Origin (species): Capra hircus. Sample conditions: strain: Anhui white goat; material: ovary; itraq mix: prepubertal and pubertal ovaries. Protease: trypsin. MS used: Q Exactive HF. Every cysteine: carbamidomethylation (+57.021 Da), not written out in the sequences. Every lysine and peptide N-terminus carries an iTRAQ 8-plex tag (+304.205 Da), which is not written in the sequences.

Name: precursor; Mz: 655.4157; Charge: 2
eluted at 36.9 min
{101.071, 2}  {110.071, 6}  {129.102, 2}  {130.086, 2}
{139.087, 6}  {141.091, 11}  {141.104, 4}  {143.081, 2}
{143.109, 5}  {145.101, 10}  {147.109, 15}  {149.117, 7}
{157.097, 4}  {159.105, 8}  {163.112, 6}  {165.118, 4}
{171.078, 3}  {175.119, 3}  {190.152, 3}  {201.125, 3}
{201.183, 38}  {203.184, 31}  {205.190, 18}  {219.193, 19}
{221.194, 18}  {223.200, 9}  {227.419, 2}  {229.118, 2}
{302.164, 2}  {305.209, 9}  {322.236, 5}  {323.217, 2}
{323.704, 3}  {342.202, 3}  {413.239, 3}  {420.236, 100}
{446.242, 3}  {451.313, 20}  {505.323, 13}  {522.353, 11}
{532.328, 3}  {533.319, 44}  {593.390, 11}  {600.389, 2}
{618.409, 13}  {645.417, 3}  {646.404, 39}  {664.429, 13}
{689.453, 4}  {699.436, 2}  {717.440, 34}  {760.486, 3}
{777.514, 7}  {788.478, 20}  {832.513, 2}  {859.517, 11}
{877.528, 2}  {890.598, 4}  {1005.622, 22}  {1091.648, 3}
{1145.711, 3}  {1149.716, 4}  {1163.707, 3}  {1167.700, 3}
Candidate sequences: {"DIIAAAK": "favoured", "DLLAAAK": "outside chance"}
The sequence fits with Ile and with Leu.
Precursor neutral mass: 1308.817 Da
Peak labels (best match):
143.081	AA internal
305.209	cleaved tag
420.236	b(1)
451.313	y(1)
505.323	a(2)
522.353	y(2)
533.319	b(2)
593.390	y(3)
618.409	a(3)
646.404	b(3)
664.429	y(4)
699.436	b(4)-H2O
717.440	b(4)
760.486	y(5)-NH3
777.514	y(5)
788.478	b(5)
859.517	b(6)
890.598	y(6)